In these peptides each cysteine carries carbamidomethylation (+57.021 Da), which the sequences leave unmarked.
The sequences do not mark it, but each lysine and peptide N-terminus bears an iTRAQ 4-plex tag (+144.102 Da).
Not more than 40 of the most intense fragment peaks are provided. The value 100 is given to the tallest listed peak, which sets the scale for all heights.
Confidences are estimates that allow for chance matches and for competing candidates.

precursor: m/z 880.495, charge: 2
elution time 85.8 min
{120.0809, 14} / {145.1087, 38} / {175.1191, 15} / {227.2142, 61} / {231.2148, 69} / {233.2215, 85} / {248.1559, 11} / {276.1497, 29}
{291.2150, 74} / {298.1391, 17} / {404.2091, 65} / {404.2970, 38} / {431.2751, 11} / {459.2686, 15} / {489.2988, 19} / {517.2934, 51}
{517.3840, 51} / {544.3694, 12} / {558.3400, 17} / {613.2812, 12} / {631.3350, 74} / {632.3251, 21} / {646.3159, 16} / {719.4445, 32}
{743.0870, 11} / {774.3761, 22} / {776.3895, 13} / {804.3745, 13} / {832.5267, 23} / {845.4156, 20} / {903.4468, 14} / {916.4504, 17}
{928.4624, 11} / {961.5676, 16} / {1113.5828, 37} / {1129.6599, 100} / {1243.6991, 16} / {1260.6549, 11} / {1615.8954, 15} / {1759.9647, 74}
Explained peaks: y1 at 291.2150 | y2 at 404.2970 | y3 at 517.3840 | y5 at 719.4445 | y6 at 832.5267 | y7 at 961.5676 | y9 at 1129.6599 | y10 at 1243.6991 | b1 at 276.1497 | b2 at 404.2091 | b3 at 517.2934 | b4 at 631.3350 | b7 at 928.4624 | a1 at 248.1559 | a3 at 489.2988 | int. PAE at 298.1391 | int. PAEISD at 613.2812 | cleaved tag at 145.1087
Best hit: MQLNPAEISDLIK (99%)
Monoisotopic mass: 1758.9793 Da; Share of listed intensity explained: 54%; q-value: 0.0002; Taxon: Neisseria gonorrhoeae; Stretches of unproven order: P5-A6, S9-D10

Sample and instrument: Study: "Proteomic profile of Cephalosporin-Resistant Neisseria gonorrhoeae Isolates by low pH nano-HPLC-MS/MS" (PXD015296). Organism of origin: Neisseria gonorrhoeae. Sample details: material: cells; medium: GC agar; time: 20 h growth; extract: whole-cell lysate, tryptic peptides; itraq channels: reference strain ATCC 49226 (114) and three cephalosporin-resistant clinical isolates (115, 116, 117). Protein cleavage by trypsin. Spectra were acquired on Q Exactive.